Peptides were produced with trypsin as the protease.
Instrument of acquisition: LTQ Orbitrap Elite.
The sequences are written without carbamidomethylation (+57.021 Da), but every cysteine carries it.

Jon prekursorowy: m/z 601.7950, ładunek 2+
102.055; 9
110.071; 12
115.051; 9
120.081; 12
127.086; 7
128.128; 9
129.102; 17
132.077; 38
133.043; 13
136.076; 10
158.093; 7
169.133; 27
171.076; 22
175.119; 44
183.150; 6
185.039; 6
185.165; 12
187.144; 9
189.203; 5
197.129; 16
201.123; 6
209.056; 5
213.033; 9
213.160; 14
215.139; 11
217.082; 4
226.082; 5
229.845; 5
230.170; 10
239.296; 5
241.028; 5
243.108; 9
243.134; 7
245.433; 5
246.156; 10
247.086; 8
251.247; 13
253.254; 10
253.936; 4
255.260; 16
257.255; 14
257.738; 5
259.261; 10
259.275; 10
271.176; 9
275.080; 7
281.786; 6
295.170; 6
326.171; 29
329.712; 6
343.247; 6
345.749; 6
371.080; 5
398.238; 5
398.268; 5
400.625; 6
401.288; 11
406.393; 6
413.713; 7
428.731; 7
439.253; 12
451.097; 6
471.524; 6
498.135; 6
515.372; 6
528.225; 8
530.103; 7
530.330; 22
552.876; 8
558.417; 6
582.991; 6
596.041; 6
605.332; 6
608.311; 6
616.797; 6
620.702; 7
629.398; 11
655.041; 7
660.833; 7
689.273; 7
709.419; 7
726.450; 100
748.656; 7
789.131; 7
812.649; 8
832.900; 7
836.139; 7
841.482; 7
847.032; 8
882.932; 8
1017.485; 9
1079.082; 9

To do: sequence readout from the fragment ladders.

With a charge of 2+, the precursor at m/z 601.7950 amounts to 1201.575 Da as a neutral molecule.

y ladder as read from the C-terminus, with water plus a proton (19.018) as the base:
y1 175.119: +156.101 = R
y3 401.288: +226.169 = perhaps L/I + L/I
y4 530.330: +129.042 = E
y5 629.398: +99.068 = V
y6 726.450: +97.052 = P
y7 841.482: +115.032 = D
Final y -> MH+: 361.10 = a gap of unknown composition

What the steps support is (361.10 Da)DPVE(226.169 Da)R; they leave the rest open.

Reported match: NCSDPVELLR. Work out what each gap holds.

Gap 361.10 -> NC(+57.02)S (361.106)
Gap 226.169 -> LL (226.168)
Its calculated mass is 1201.576 Da, and the precursor gives 1201.575.

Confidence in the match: very high, 99%
Explained peaks:
imm E	102.055
imm C(cam)	133.043
y1-NH3	158.093
y1	175.119
a2	247.086
y2-NH3	271.176
b2	275.080
int PVE	326.171
y3	401.288
int PVEL	439.253
y4	530.330
y5	629.398
y6-NH3	709.419
y6	726.450
y7	841.482